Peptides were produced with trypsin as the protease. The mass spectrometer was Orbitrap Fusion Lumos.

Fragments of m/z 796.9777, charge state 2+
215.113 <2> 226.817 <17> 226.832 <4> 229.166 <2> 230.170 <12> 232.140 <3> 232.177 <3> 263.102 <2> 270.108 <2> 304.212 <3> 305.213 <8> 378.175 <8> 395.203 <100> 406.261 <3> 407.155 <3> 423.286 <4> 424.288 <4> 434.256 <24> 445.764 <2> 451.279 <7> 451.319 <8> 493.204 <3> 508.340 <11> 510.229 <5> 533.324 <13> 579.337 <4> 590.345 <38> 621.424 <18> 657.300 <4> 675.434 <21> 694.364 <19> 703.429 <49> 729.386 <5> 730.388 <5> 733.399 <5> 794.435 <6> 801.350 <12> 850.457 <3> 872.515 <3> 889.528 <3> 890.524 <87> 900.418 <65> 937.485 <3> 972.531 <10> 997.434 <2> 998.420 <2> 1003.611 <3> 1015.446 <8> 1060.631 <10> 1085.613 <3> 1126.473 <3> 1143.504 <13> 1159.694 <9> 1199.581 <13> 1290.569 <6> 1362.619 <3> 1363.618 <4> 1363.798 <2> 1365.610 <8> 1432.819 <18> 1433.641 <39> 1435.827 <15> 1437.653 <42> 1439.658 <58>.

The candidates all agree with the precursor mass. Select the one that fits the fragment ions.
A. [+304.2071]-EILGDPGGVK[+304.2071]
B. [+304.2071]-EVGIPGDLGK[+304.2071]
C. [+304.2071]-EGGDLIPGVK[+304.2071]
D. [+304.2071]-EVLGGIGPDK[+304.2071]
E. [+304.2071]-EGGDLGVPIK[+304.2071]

Answer: B, [+304.2071]-EVGIPGDLGK[+304.2071].

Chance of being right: 0.98
Ions assigned: y1 (451.32); y2 (508.34); y3 (621.42); y6 (890.52); y6(2+) (445.76); y7 (1003.61); y8 (1060.63); y9 (1159.69); b1 (434.26); b2 (533.32); b3 (590.35); b4 (703.43); b7 (972.53); b8 (1085.61); y6-H2O (872.52); a1 (406.26); a4 (675.43); PGD internal (270.11); cleaved tag (305.21)